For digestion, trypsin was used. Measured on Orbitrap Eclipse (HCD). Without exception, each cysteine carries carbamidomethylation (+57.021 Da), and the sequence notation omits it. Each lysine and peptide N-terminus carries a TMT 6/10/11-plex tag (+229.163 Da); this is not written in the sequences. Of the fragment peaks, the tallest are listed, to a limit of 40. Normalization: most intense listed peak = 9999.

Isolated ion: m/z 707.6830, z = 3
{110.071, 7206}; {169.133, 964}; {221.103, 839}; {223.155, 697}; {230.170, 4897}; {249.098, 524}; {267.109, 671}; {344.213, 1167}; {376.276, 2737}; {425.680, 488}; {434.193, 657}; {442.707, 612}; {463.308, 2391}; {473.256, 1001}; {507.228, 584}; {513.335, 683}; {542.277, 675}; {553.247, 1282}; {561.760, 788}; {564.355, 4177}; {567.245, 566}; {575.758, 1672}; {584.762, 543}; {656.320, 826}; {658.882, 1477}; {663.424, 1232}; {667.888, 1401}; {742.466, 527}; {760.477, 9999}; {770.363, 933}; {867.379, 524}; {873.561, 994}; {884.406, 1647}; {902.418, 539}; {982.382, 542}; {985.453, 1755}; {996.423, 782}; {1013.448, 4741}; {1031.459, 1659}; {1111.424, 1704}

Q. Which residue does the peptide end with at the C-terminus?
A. Lysine, K.

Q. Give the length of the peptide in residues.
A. It has 14 residues.

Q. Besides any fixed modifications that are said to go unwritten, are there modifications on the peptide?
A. Yes. Modification list: phosphorylation on S3.

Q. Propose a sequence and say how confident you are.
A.
1) NES[Phospho]NNNEHLPVTSK: almost certain, 99%

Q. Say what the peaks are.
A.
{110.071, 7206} [Imm-H]; {169.133, 964} [?]; {221.103, 839} [?]; {223.155, 697} [y2-H2O 2+]; {230.170, 4897} [intact tag]; {249.098, 524} [EH-H2O internal]; {267.109, 671} [EH internal]; {344.213, 1167} [b1]; {376.276, 2737} [y1]; {425.680, 488} [?]; {434.193, 657} [?]; {442.707, 612} [?]; {463.308, 2391} [y2]; {473.256, 1001} [b2]; {507.228, 584} [?]; {513.335, 683} [?]; {542.277, 675} [b3-H3PO4]; {553.247, 1282} [?]; {561.760, 788} [?]; {564.355, 4177} [y3]; {567.245, 566} [?]; {575.758, 1672} [b8-H3PO4 2+]; {584.762, 543} [?]; {656.320, 826} [b4-H3PO4]; {658.882, 1477} [?]; {663.424, 1232} [y4]; {667.888, 1401} [?]; {742.466, 527} [y5-H2O]; {760.477, 9999} [y5]; {770.363, 933} [b5-H3PO4]; {867.379, 524} [?]; {873.561, 994} [y6]; {884.406, 1647} [b6-H3PO4]; {902.418, 539} [?]; {982.382, 542} [b6]; {985.453, 1755} [?]; {996.423, 782} [?]; {1013.448, 4741} [b7-H3PO4]; {1031.459, 1659} [?]; {1111.424, 1704} [b7]

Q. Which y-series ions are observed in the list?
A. y1, y2, y3, y4, y5 and y6.

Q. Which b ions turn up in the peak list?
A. b1, b2, b6 and b7.

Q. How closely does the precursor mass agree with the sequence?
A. Computed m/z 707.6841, giving -1.6 ppm error.

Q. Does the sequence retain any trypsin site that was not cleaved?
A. There are none.